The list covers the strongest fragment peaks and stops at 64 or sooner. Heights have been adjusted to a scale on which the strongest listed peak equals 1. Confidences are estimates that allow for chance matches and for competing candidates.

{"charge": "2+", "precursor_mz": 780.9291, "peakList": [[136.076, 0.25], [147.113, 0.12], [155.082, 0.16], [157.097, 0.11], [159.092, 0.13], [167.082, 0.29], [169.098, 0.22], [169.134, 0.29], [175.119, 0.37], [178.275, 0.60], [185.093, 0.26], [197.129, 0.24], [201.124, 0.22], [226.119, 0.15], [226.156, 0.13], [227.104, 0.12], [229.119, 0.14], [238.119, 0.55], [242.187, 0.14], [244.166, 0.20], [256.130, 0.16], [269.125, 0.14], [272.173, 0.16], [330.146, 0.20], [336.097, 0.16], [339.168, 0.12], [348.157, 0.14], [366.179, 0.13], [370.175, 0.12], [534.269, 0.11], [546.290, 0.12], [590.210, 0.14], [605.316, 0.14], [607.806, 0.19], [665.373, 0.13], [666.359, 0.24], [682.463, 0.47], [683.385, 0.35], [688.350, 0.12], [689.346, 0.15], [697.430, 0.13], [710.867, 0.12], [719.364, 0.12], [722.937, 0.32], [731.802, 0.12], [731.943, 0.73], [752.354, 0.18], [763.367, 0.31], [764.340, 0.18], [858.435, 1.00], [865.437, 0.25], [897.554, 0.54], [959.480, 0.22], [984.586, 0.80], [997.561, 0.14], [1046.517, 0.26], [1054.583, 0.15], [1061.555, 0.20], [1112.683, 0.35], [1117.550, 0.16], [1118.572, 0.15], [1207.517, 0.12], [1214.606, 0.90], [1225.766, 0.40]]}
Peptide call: S(ph)PALKSPLQSVVVR (almost certain, 99%)
Mods: phosphorylation on S1 | Molecular formula: C66H118N19O22P | Precursor error: +0.0 ppm | Explained intensity: 27% | Neutral mass: 1559.844 Da | Stretches of unproven order: P2-A3, P7-V13
Assigned peaks: y1 +R = 175.119, y8 = 897.554, y9 +S = 984.586, y10 +K = 1112.683, y11 +L = 1225.766, y13^2+ +PA = 697.430, b3 +S(ph)PA = 336.097, b2-H3PO4 = 167.082, b3-H3PO4 = 238.119, precursor-H3PO4^2+ = 731.943

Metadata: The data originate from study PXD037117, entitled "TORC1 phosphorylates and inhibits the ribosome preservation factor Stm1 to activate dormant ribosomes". The study's record names Saccharomyces cerevisiae and Homo sapiens. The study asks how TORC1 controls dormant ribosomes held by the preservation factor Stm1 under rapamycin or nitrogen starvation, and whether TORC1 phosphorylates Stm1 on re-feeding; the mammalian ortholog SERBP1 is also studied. The sample: extract: phosphopeptides (Fe(III)-IMAC enrichment). Recorded on Orbitrap Fusion Lumos.